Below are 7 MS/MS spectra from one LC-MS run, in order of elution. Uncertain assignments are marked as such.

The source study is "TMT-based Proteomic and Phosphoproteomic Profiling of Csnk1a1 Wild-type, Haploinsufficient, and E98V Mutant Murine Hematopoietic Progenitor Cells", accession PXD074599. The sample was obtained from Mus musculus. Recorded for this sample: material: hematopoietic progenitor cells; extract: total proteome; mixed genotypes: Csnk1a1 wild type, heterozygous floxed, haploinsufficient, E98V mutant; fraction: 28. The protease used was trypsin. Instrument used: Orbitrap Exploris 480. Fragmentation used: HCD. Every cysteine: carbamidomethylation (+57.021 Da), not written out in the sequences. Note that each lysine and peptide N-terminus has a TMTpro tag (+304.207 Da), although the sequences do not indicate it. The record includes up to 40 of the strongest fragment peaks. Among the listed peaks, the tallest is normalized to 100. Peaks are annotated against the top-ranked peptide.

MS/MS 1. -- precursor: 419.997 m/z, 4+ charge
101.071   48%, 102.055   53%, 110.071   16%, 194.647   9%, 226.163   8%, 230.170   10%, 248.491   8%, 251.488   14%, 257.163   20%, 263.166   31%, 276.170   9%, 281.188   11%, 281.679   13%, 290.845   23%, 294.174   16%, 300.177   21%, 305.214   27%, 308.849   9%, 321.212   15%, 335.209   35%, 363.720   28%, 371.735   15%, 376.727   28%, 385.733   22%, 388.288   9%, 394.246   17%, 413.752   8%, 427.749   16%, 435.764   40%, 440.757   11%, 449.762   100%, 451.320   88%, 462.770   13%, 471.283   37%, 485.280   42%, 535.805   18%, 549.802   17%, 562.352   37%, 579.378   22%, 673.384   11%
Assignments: 451.320 y1; 226.163 y1 2+; 579.378 y2; 335.209 b3 2+; 385.733 b4 2+; 449.762 b5 2+; 300.177 b5 3+; 485.280 b6 2+; 549.802 b7 2+; 562.352 y2-NH3; 281.679 y2-NH3 2+; 376.727 b4-H2O 2+; 440.757 b5-H2O 2+; 101.071 imm(Q); 102.055 imm(E); 110.071 imm(H); 305.214 whole tag
What it could be:
#1 RAHTQAEQK (high)
Monoisotopic mass: 1675.9615 Da; Matched intensity: 60%; Residues whose order the peaks leave open: R1-H3

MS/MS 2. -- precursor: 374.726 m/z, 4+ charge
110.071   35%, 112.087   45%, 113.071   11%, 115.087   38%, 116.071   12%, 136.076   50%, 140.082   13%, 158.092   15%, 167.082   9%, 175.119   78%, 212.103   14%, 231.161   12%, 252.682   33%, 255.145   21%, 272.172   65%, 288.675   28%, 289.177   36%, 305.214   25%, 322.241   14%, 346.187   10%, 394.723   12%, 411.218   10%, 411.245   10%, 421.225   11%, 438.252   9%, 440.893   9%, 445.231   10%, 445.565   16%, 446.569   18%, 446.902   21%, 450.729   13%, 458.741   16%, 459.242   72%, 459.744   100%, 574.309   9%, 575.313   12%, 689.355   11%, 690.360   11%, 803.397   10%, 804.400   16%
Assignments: 175.119 y1; 272.172 y2; 231.161 b1 2+; 288.675 b2 2+; 346.187 b3 2+; 158.092 y1-NH3; 255.145 y2-NH3; 112.087 imm(R-NH3); 305.214 whole tag
What it could be:
#1 RDDTKPR (moderate)

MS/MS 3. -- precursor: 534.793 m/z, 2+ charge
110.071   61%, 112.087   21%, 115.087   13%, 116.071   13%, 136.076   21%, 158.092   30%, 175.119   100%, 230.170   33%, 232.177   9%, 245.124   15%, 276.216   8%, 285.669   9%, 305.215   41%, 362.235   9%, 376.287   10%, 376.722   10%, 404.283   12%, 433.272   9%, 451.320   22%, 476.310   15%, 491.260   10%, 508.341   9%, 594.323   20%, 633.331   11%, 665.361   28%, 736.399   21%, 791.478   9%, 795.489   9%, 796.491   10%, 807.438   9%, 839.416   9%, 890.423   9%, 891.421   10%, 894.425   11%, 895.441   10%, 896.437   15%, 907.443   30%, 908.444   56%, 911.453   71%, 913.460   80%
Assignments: 175.119 y1; 594.323 b3; 665.361 b4; 736.399 b5; 807.438 b6; 158.092 y1-NH3; 245.124 y2-NH3; 112.087 imm(R-NH3); 305.215 whole tag
What it could be:
#1 M(ox)AAAAASR (high)
Monoisotopic mass: 1067.5718 Da; Matched intensity: 32%; Residues whose order the peaks leave open: M1-A3

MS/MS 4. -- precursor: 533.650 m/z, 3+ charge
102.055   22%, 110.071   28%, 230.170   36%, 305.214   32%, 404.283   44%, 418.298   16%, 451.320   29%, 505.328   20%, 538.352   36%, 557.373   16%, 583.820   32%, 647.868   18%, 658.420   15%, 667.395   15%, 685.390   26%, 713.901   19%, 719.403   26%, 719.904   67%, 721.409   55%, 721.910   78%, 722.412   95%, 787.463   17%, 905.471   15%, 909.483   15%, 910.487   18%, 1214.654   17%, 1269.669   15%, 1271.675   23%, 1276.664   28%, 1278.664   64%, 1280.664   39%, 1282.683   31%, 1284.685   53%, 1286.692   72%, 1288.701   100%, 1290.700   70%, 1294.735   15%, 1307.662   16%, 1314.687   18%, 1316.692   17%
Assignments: 451.320 y1; 538.352 y2; 667.395 y3; 418.298 b1; 557.373 b2-NH3; 658.420 b3-NH3; 787.463 b4-NH3; 102.055 imm(E); 305.214 whole tag
What it could be:
#1 IRTEQESK (high)
Monoisotopic mass: 1597.9285 Da; Matched intensity: 14%; Residues whose order the peaks leave open: R2-Q5

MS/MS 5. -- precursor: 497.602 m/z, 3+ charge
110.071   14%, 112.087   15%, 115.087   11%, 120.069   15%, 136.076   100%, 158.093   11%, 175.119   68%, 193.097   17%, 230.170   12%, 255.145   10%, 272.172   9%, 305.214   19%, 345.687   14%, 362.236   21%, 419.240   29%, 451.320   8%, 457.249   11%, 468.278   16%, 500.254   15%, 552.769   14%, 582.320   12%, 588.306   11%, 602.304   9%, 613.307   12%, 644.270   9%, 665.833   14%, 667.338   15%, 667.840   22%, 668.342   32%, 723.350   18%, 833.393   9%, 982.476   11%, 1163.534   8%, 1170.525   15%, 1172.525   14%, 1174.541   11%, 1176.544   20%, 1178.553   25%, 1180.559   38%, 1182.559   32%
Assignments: nothing assigned
What it could be: unidentified

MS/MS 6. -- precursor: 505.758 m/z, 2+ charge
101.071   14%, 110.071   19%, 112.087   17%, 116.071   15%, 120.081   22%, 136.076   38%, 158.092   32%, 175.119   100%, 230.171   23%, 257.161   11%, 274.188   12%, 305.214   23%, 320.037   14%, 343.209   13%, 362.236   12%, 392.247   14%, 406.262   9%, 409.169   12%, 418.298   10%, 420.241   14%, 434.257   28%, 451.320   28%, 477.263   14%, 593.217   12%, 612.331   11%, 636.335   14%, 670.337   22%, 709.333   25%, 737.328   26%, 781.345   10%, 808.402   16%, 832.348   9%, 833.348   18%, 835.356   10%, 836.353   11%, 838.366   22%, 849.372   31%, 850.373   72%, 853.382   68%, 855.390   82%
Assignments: nothing assigned
What it could be: no reliable match

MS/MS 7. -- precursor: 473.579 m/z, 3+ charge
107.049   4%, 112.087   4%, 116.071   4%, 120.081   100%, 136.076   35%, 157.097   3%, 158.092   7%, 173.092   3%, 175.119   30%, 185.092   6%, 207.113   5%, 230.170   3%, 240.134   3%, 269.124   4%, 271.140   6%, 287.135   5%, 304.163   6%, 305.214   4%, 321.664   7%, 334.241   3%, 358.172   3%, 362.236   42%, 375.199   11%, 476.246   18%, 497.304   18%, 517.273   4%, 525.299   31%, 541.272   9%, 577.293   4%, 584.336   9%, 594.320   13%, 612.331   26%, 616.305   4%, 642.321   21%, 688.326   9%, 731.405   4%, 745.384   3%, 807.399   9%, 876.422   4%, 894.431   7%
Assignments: nothing assigned
What it could be: unidentified